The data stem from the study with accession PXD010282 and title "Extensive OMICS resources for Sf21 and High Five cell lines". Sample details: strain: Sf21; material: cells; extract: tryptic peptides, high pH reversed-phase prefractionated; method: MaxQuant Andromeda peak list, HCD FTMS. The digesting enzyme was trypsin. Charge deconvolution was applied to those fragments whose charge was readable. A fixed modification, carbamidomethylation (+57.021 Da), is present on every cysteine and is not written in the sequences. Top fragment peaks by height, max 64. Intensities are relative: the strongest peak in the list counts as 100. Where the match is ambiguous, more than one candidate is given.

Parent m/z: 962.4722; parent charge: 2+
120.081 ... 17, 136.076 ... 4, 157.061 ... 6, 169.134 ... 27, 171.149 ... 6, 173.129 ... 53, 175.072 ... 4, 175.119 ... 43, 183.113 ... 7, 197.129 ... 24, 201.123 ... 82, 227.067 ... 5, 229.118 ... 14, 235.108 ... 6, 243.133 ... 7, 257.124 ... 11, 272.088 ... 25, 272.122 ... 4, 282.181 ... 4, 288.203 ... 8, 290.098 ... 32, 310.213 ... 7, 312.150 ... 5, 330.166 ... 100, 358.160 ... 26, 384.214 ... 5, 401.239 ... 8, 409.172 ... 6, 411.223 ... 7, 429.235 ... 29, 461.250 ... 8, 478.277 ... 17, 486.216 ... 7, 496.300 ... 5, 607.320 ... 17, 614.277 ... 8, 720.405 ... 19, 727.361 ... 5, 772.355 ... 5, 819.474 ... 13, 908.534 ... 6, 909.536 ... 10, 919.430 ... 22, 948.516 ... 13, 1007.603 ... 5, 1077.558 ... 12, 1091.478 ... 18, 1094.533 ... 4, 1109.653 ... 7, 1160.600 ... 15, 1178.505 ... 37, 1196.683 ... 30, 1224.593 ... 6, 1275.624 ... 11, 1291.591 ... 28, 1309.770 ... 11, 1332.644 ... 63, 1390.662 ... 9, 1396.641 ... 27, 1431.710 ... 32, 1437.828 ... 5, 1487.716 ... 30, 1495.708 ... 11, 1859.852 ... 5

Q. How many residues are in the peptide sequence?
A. Peptide length = 16 residues.

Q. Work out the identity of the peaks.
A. 175.119 y1 +R, 288.203 y2 +L, 478.277 y3 +W[Trp->Kynurenin], 607.320 y4 +E, 720.405 y5 +L, 819.474 y6 +V, 948.516 y7 +E, 1077.558 y8 +E, 1224.593 y9 +M[Oxidation], 1396.641 y11 +GD, 1495.708 y12 +V, 201.123 b2 +SL, 330.166 b3 +E, 429.235 b4 +V, 461.250 y3-NH3, 1160.600 y9-CH4SO, 1275.624 y10-CH4SO, 1332.644 y11-CH4SO, 1431.710 y12-CH4SO, 183.113 b2-H2O, 411.223 b4-H2O, 173.129 a2, 401.239 a4, 229.118 internal EV, 243.133 internal LE, 272.122 internal VGD, 358.160 internal EEV

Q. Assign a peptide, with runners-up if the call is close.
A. SLEVVGDM[Oxidation]EEVLEW[Trp->Kynurenin]LR
Conf.: 90%
Other contenders: none close